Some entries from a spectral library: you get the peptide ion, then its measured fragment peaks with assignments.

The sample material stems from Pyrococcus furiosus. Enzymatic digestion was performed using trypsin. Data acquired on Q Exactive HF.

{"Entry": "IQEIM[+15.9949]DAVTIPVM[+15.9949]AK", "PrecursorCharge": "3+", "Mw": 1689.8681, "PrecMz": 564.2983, "peak_list": [[110.072, 3], [112.077, 3], [112.611, 3], [120.081, 15], [123.099, 11], [129.103, 10, "y1-18"], [133.086, 36], [136.076, 12], [137.630, 3], [148.332, 3], [152.071, 5], [166.086, 4], [169.135, 3], [173.129, 7], [177.111, 14], [187.145, 6], [197.129, 5], [201.124, 2, "y2-17"], [206.620, 41], [215.138, 4], [218.151, 3, "y2"], [234.411, 3], [242.150, 6, "b2"], [251.100, 3], [263.071, 5], [281.156, 4, "y5^2"], [283.146, 6], [284.148, 8], [301.188, 4, "y3-64"], [316.162, 5], [344.162, 4], [356.704, 4], [365.185, 11, "y3"], [371.191, 11, "b3"], [373.670, 4], [392.207, 4], [445.199, 5], [464.261, 5], [470.234, 100], [474.214, 4], [487.176, 4], [490.252, 12], [497.310, 27, "y5-64"], [519.281, 5], [561.307, 37, "y5"], [600.148, 3], [625.769, 3], [746.338, 7, "b6"], [833.227, 3]]}
Match confidence: 0.99

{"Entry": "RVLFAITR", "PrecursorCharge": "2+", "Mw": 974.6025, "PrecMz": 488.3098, "peak_list": [[112.087, 11, "immonium R-17"], [116.071, 5], [139.557, 4], [157.109, 8, "y1-18"], [158.093, 9, "y1-17"], [169.134, 9], [175.119, 48, "y1"], [197.128, 8], [205.862, 100], [211.156, 20], [215.072, 8], [218.739, 5], [259.141, 16, "y2-17"], [271.683, 5], [303.579, 9], [309.680, 5], [479.796, 39, "precursor-17^2"], [587.366, 20, "b5"], [607.357, 7, "y5"], [672.445, 6], [720.440, 17, "y6"], [801.506, 7], [819.502, 10, "y7"], [984.779, 6]]}
Match confidence: 0.99

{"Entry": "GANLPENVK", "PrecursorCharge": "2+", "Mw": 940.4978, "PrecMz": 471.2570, "peak_list": [[118.905, 5], [126.328, 6], [129.075, 39], [130.087, 10, "y1-17"], [136.076, 8], [147.113, 10, "y1"], [151.250, 7], [183.112, 6], [189.309, 5], [192.707, 5], [200.140, 22], [206.016, 100], [243.110, 36, "b3"], [295.529, 7], [341.145, 41, "internal PEN"], [360.224, 9, "y3"], [412.218, 12], [425.323, 7], [440.217, 10, "internal PENV"], [475.359, 6], [481.685, 6], [489.266, 7, "y4"], [586.319, 76, "y5"]]}
Match confidence: 0.99